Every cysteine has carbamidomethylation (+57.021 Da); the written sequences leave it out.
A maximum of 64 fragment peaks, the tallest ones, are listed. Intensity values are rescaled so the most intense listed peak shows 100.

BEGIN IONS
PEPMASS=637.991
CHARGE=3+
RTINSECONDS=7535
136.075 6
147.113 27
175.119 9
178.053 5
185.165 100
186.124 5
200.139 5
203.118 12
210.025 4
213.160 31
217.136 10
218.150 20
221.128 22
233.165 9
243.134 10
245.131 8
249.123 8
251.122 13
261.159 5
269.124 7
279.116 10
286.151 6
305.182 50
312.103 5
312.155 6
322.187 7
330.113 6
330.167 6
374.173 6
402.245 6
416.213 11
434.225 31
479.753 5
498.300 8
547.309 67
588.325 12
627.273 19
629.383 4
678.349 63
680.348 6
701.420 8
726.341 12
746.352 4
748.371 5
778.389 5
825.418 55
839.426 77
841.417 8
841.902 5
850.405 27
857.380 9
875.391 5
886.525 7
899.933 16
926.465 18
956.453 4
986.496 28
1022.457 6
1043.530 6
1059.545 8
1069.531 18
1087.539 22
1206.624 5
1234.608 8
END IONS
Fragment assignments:
147.113  y1
185.165  a2
200.139  y2-H2O
213.160  b2
217.136  int ML-CO
218.150  y2
221.128  int FT-CO
243.134  int LE
245.131  int ML
249.123  int FT
251.122  int FM-CO
279.116  int FM
286.151  int ER
305.182  y3
312.155  int LES-H2O
330.167  int LES
374.173  int MLE
416.213  y4-H2O
434.225  y4
498.300  b4
547.309  y5
678.349  y6
825.418  y7
839.426  b7
850.405  y14++
899.933  y15++
926.465  y8
986.496  b8
1059.545  a9
1069.531  b9-H2O
1087.539  b9
1234.608  b10
Matches: {"IVERPEDFTFMLESAK": "99%"}
Modifications: none
Formula: C86H134N20O27S
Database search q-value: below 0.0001
From protein: Methylcrotonoyl-coa carboxylase biotinylated subunitprotein-like protein (LtaPh_3136200, A0A640KPA4)
Residues whose order the peaks leave open: E3-R4, P5-D7

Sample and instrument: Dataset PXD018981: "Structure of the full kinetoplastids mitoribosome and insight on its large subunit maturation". Species listed for the study: Leishmania tarentolae and Trypanosoma cruzi cruzi. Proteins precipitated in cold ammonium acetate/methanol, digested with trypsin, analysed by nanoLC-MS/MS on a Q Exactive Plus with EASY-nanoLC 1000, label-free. The peptides result from digestion with trypsin. The peptide ions were fragmented by HCD.